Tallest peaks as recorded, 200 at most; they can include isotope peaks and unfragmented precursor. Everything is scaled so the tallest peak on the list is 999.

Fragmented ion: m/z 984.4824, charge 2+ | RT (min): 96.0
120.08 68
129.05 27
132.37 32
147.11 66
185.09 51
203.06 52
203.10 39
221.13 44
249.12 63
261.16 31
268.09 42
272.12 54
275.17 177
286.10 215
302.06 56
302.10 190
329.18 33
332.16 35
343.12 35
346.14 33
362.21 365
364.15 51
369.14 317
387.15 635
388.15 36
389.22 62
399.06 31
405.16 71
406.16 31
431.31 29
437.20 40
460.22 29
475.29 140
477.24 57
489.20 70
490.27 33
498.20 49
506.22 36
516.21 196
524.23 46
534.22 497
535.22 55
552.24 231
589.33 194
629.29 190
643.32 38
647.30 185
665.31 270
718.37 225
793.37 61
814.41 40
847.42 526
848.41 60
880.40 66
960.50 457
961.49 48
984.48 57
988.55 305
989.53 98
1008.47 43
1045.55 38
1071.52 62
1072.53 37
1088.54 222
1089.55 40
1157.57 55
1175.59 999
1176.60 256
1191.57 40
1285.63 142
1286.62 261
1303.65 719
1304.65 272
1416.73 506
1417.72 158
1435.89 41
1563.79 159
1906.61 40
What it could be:
1) DSTTFLQSQIEENLSGAK (99%)
Mods: none
Molecular formula: C83H134N22O33
Matched intensity: 77%
Source protein: Peptide ABC transporter substrate-binding protein (BSQ49_01060, A0A3S6QM83)
Protein positions: 395-412
Neutral mass: 1966.950 Da
Stretches of unproven order: D1-S2, G16-A17
Assignments: imm. F 120.08, y1+ 147.11, int. TT-H2O 185.09, b2+ 203.06, int. TT 203.10, int. TF-CO 221.13, int. TF 249.12, y3+ 275.17, b3-H2O+ 286.10, int. LQS 329.18, y4+ 362.21, b4-H2O+ 387.15, int. FLQ 389.22, b4+ 405.16, y5+ 475.29, a5+ 524.23, b5-H2O+ 534.22, b5-H2O+ 13C 535.22, b5+ 552.24, y6+ 589.33, y12-H2O++ 643.32, b6-H2O+ 647.30, b6+ 665.31, y7+ 718.37, b7+ 793.37, y8+ 847.42, b8+ 880.40, y9+ 960.50, prec++ 984.48, b9+ 1008.47, y10-NH3+ 1071.52, y10-NH3+ 13C 1072.53, y10+ 1088.54, y10+ 13C 1089.55, y11-H2O+ 1157.57, y11+ 1175.59, y11+ 13C 1176.60, y12-H2O+ 1285.63, y12-NH3+ 1286.62, y12+ 1303.65, y12+ 13C 1304.65, y13+ 1416.73, y14+ 1563.79

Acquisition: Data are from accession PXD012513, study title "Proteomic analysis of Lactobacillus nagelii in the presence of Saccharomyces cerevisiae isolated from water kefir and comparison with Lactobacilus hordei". Experimental condition: organism: Liquorilactobacillus hordei; strain: TMW 1.1822; material: whole culture cells; treatment: none (single culture); time: 10 hour; medium: water kefir medium. The proteins were cleaved with trypsin. Acquired on Q Exactive HF with HCD.